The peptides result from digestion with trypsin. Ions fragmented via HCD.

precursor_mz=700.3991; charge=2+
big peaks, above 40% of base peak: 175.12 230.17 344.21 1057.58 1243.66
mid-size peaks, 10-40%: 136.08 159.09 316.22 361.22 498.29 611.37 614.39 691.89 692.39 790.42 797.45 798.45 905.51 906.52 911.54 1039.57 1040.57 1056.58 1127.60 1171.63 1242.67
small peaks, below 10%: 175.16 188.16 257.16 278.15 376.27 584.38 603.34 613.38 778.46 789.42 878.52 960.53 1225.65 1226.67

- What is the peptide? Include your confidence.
  [TMT6plex]-NPGLWLESVR
Est. probability: 0.99

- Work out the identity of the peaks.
  159.09 is immonium W | 175.12 is y(1) | 230.17 is intact tag | 257.16 is y(2)-NH3 | 316.22 is a(1) | 344.21 is b(1) | 361.22 is y(3) | 498.29 is b(3) | 603.34 is y(5) | 611.37 is b(4) | 691.89 is p-NH3^2 | 789.42 is y(6) | 797.45 is b(5) | 1039.57 is b(7) | 1056.58 is y(9)

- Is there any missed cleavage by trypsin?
  No site was missed.

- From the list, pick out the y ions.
  y1, y3, y5, y6 and y9.

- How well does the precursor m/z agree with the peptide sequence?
  Compared with the calculated m/z (700.3984), the error amounts to +1.0 ppm.

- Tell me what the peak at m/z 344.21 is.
  m/z 344.21, ion b(1), the first residue (N), charge 1+.